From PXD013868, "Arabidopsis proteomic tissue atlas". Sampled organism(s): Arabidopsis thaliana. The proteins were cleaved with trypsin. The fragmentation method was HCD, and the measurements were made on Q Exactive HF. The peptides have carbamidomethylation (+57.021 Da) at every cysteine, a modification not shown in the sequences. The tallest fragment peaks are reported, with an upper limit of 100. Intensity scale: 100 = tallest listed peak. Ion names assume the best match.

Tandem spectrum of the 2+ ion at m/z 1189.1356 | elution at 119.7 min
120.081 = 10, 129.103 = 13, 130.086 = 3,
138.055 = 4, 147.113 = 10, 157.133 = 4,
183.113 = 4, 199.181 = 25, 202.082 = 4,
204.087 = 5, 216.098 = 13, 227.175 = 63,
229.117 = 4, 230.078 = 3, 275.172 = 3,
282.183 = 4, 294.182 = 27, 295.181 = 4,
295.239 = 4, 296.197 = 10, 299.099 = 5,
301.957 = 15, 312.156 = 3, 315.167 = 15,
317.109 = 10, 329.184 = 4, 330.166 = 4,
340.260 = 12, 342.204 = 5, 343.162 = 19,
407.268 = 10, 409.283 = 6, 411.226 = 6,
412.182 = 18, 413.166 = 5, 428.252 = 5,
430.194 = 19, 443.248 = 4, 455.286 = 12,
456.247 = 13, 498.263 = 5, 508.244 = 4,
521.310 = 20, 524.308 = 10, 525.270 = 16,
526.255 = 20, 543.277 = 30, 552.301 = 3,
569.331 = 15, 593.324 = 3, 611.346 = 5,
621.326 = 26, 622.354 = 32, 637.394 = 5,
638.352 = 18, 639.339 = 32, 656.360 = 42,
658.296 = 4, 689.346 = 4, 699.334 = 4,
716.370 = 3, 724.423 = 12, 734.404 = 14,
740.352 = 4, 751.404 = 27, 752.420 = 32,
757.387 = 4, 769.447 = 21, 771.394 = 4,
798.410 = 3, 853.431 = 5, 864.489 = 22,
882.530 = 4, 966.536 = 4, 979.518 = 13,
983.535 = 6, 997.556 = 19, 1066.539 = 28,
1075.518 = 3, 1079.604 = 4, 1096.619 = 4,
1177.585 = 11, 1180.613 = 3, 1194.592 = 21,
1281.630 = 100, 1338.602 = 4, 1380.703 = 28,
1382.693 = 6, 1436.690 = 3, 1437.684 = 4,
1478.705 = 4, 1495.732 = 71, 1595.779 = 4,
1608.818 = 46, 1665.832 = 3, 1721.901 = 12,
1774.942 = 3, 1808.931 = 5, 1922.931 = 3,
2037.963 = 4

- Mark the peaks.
  120.081 is imm(F); 129.103 is y1-H2O; 130.086 is y1-NH3; 147.113 is y1; 199.181 is a2; 202.082 is internal-NS; 216.098 is internal-SQ; 227.175 is b2; 229.117 is internal-ID; 230.078 is internal-DN; 294.182 is y2; 299.099 is internal-DNS-H2O; 315.167 is internal-NSL; 317.109 is internal-DNS; 329.184 is internal-TNL; 340.260 is b3; 342.204 is internal-LID; 343.162 is internal-IDN; 407.268 is y3; 428.252 is internal-NSLL; 430.194 is internal-IDNS; 455.286 is b4; 456.247 is internal-LIDN; 521.310 is y4; 552.301 is b5-NH3; 569.331 is b5; 622.354 is y5; 638.352 is b6-H2O; 639.339 is b6-NH3; 656.360 is b6; 751.404 is y6; 752.420 is b7-NH3; 769.447 is b7; 864.489 is y7; 882.530 is b8; 979.518 is y8; 997.556 is b9; 1066.539 is y9; 1079.604 is b10-NH3; 1096.619 is b10; 1177.585 is y10-NH3; 1180.613 is precursor-NH3^2; 1194.592 is y10; 1281.630 is y11; 1380.703 is y12; 1478.705 is y13-NH3; 1495.732 is y13; 1608.818 is y14; 1721.901 is y15; 1808.931 is y16

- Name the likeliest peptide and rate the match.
  LLIDNSLLDVSQSDLETNLFK
Match confidence: fairly confident, 90%

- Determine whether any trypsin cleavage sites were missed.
  Zero missed sites.

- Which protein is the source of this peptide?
  Uncharacterized protein MCI2.1 (MCI2.1, Q94EZ5), residues 100 to 120; it is shared, with other genes numbering 4.